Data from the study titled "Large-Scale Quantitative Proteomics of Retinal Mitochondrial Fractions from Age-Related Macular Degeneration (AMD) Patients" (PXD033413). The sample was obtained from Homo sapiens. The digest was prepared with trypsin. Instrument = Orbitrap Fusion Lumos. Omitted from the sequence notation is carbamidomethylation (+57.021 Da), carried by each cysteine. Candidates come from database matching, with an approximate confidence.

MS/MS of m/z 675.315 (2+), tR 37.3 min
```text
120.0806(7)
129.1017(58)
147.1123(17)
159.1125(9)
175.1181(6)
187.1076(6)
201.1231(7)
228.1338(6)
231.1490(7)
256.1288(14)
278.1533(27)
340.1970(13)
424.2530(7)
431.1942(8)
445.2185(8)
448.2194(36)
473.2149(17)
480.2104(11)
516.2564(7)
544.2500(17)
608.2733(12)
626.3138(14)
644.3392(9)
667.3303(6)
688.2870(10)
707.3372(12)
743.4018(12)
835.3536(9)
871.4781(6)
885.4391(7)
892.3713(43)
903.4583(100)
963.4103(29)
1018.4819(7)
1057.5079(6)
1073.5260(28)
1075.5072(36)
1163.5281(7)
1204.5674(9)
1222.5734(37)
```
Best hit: VSSLAGFTDCHR
Conf.: 0.99
Elemental formula: C56H88N18O19S; Theoretical neutral mass: 1348.6194 Da; Share of listed intensity explained: 22%; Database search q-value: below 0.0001; Order not fixed by the main ion series: V1-S2, S3-L4, T8-H11
Annotated peaks:
175.1181 y(1)
688.2870 y(5)
835.3536 y(6)
892.3713 y(7)
963.4103 y(8)
1163.5281 y(10)
187.1076 b(2)
256.1288 b(3)-H2O
644.3392 b(7)-H2O
159.1125 a(2)
120.0806 imm(F)
Likely interfering peptide: KFGDPVVQSDMK/2 at m/z 675.84, with y(1) 147.1123, y(2) 278.1533, b(4) 448.2194, y(4) 480.2104, y(5) 608.2733, y(6) 707.3372, y(8) 903.4583, y(9) 1018.4819, b(10) 1073.5260, y(10) 1075.5072, b(11) 1204.5674, y(11) 1222.5734